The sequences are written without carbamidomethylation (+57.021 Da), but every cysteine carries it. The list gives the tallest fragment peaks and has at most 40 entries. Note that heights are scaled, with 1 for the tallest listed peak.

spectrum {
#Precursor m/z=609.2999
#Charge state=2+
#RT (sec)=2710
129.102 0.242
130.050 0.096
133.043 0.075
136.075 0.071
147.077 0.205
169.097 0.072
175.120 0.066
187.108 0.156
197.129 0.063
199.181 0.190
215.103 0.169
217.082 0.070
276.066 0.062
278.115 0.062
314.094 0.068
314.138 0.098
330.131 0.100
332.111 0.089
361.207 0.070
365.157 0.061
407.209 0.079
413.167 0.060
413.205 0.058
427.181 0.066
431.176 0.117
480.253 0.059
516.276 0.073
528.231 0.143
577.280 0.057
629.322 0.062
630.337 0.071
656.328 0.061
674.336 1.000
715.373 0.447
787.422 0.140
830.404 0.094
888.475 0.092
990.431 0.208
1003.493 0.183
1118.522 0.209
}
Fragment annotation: y3 (361.207), y5 (577.280), y6 (674.336), y7 (787.422), y8 (888.475), y9 (1003.493), y10 (1118.522), b2 (215.103), b3 (330.131), b4 (431.176), y1-H2O (129.102), y6-H2O (656.328), b4-H2O (413.167), a2 (187.108), internal DT (217.082), internal DDT (332.111), internal PSEV (413.205), internal PSEVD (528.231)
Putative IDs:
1) VDDTLPSEVDK 99%
Modifications: none
Monoisotopic mass: 1216.5823 Da
Backbone bonds with an ion: 7 of 10
Protein: 116 kDa U5 small nuclear ribonucleoprotein component isoform X1 (eftud2, A0AC58IHT3)
Organism: Danio rerio
Neutral mass: 1216.585 Da
Order not fixed by the main ion series: S7-E8, V9-K11

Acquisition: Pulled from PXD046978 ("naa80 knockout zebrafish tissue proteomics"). Sampled organism(s): Danio rerio. Sample conditions: material: gut; genotype: wild type. Protease for the digest: trypsin. Instrument: Orbitrap Exploris 480, HCD.